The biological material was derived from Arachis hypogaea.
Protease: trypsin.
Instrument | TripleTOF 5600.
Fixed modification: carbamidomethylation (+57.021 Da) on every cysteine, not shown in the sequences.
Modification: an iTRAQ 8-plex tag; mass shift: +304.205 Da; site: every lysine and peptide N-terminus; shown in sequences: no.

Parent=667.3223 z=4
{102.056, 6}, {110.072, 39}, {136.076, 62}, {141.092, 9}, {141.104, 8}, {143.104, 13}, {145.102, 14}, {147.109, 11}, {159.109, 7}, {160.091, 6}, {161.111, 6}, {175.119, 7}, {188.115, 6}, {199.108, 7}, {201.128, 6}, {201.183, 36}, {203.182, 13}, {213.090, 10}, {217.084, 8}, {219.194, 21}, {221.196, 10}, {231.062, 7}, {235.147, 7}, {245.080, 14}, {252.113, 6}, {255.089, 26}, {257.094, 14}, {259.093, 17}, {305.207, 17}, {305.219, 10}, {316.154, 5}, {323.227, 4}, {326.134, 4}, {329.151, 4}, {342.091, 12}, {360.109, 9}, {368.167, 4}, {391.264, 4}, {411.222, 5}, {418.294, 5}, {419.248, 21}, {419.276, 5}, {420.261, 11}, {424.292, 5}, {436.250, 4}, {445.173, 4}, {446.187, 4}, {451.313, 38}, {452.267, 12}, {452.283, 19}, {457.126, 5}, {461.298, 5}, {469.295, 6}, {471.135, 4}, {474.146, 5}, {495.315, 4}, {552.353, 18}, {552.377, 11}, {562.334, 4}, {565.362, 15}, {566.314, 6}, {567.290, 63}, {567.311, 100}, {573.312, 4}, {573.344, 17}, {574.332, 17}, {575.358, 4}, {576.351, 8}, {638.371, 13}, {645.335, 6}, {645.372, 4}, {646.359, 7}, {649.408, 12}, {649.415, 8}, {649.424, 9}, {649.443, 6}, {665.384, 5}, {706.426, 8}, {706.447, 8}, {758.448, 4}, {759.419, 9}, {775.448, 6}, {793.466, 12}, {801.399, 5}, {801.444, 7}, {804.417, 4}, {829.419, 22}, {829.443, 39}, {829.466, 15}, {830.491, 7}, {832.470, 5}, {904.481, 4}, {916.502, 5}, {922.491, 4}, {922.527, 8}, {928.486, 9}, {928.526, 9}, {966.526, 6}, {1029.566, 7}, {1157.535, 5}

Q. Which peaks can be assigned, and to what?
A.
imm. E: 102.056
imm. Y: 136.076
int. VES: 316.154
a1: 424.292
y1: 451.313
b1: 452.283
int. NDED: 474.146
y2: 552.377
b2: 567.311
a3: 638.371
y3: 649.415
y4: 706.447
y5-H2O: 775.448
y5: 793.466
a4: 801.444
b4: 829.443
y6: 922.527
b5: 928.526

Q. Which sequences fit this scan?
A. FDVYVNDEDDEVESGPTK
How sure: 99%

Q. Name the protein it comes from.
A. Tyrosinase copper-binding domain-containing protein (Ahy_B10g101017, A0A444WYG1), residues 412 to 429.

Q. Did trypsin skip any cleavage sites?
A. No site was missed.

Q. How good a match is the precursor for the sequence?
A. From the calculated m/z, 667.3287, an error of -9.6 ppm follows.

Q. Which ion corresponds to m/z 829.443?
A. You are looking at b4 at m/z 829.443, which corresponds to the first 4 residues (FDVY), charge 1+.